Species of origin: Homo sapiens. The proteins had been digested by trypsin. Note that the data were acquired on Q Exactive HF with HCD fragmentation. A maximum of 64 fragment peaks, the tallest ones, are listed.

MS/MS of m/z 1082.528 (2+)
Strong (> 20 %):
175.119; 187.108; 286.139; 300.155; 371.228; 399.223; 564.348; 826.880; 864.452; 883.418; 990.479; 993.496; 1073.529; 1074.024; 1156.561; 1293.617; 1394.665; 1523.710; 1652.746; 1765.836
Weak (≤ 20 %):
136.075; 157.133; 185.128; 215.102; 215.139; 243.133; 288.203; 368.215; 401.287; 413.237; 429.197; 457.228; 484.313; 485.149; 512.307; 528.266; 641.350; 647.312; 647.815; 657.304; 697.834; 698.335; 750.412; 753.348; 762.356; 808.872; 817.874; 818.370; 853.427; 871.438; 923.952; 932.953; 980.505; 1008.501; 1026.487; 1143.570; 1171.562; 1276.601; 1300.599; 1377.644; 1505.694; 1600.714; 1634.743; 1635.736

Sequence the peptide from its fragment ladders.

Precursor record: m/z 1082.528 | charge 2+ | neutral mass 2163.041 Da.

y ions: C-terminus first, starting mass water plus a proton (19.018):
y1 175.119: +156.101 = R
y2 288.203: +113.084 = L/I
y3 401.287: +113.084 = L/I
y4 564.348: +163.061 = Y
y? 750.412: +186.064 = a gap (could be W, or A + D, or E + G, in either order)
y? 864.452: +114.040 = N
y? 993.496: +129.044 = E
y? 1156.561: +163.065 = Y
y? 1293.617: +137.056 = H
y? 1394.665: +101.048 = T
y? 1523.710: +129.045 = E
y? 1652.746: +129.036 = E
y? 1765.836: +113.090 = L/I
Beyond the last y ion, up to the whole peptide (MH+): 398.21 = a gap (residues unknown)

The b series is read from the N-terminus and starts from a proton (1.007):
b2 185.128: +184.121 = a gap (could be A + L/I, in either order)
b3 300.155: +115.027 = D
b4 399.223: +99.068 = V
b5 512.307: +113.084 = L/I
b6 641.350: +129.043 = E
b8 871.438: +230.088 = a gap (could be E + T, in either order)
b9 1008.501: +137.063 = H
b10 1171.562: +163.061 = Y
b11 1300.599: +129.037 = E
b? 1600.714: +300.115 = a gap (could be H + Y, or N + W, in either order)

Sequence with mass gaps: (184.121 Da)DVLEETHYEN(186.064 Da)YLLR. Each L may be isoleucine.

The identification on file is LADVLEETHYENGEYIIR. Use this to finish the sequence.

The gap of 184.121 is LA, calculated 184.121.
The gap of 186.064 is GE, calculated 186.064.
Peptide mass: 2163.048 Da (calculated).

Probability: 99%
Peak labels: 136.075 = imm. Y, 157.133 = a(2), 175.119 = y(1), 185.128 = b(2), 187.108 = int. DV-CO, 215.102 = int. DV, 215.139 = int. LE-CO, 243.133 = int. LE, 286.139 = int. ADV, 288.203 = y(2), 300.155 = b(3), 371.228 = a(4), 399.223 = b(4), 401.287 = y(3), 457.228 = int. DVLE, 484.313 = a(5), 512.307 = b(5), 564.348 = y(4), 641.350 = b(6), 647.312 = y(10)++, 647.815 = y(10)++ iso1, 697.834 = y(11)++, 698.335 = y(11)++ iso1, 750.412 = y(6), 753.348 = y(12)-H2O++, 762.356 = y(12)++, 817.874 = y(13)-H2O++, 818.370 = y(13)-NH3++, 826.880 = y(13)++, 853.427 = b(8)-H2O, 864.452 = y(7), 871.438 = b(8), 883.418 = y(14)++, 923.952 = y(15)-H2O++, 932.953 = y(15)++, 980.505 = a(9), 990.479 = y(16)++, 993.496 = y(8), 1008.501 = b(9), 1073.529 = precursor-H2O++, 1074.024 = precursor-NH3++, 1143.570 = a(10), 1156.561 = y(9), 1171.562 = b(10), 1276.601 = y(10)-NH3, 1293.617 = y(10), 1300.599 = b(11), 1377.644 = y(11)-NH3, 1394.665 = y(11), 1505.694 = y(12)-H2O, 1523.710 = y(12), 1600.714 = b(14), 1634.743 = y(13)-H2O, 1635.736 = y(13)-NH3, 1652.746 = y(13), 1765.836 = y(14)